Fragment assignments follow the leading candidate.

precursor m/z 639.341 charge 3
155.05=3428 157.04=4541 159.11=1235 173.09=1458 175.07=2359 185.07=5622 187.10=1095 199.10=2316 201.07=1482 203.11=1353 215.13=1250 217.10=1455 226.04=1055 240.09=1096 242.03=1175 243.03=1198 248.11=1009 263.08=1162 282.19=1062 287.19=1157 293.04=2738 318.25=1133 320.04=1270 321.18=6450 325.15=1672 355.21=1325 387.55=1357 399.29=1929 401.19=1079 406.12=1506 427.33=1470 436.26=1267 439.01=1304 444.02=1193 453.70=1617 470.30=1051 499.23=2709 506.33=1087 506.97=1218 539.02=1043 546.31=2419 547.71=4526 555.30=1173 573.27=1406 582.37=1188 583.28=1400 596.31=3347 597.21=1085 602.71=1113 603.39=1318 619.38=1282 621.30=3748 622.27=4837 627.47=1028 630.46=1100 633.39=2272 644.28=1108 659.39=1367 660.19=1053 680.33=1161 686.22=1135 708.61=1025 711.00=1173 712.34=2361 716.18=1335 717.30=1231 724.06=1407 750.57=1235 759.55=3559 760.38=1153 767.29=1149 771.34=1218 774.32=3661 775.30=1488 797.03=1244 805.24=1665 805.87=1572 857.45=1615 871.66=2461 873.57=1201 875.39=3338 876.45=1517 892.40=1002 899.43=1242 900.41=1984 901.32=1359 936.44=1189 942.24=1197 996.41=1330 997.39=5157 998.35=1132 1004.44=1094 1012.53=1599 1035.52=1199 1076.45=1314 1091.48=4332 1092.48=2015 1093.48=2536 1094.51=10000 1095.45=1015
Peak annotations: 185.07 (y1 +R[+10.0083]), 321.18 (y2 +K[+8.0142]), 436.26 (y3 +D), 573.27 (y4 +H), 717.30 (y6 +GS), 774.32 (y7 +G), 875.39 (y8 +T), 1004.44 (y9 +E), 1091.48 (y10 +S), 546.31 (y10^2+), 602.71 (y11^2+ +I), 659.39 (y12^2+ +L), 724.06 (y13^2+ +E), 873.57 (y15^2+ +K[+8.0142]Y), 470.30 (b4), 712.34 (b6 +EL), 555.30 (y4-H2O), 775.30 (y7 M+1), 876.45 (y8 M+1), 1092.48 (y10 M+1)
First choice: GLK[+8.0142]YELISETGGSHDK[+8.0142]R[+10.0083] (99%)
Modified residues: a heavy SILAC label on K3, a heavy SILAC label on K16 and a heavy SILAC label on R17; Theoretical neutral mass: 1915.0010 Da; Neutral mass: 1915.001 Da; Order taken from the database: G1-L2, K3-Y4, G12-S13

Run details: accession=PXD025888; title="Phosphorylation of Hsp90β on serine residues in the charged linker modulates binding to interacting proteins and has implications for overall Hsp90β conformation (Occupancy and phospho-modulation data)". Source species: Homo sapiens. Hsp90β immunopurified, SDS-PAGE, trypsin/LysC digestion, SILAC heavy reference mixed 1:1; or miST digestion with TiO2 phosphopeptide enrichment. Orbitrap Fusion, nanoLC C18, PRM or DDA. Instrument = Orbitrap Fusion. Fragment masses are of low resolution, good to about 0.5 m/z.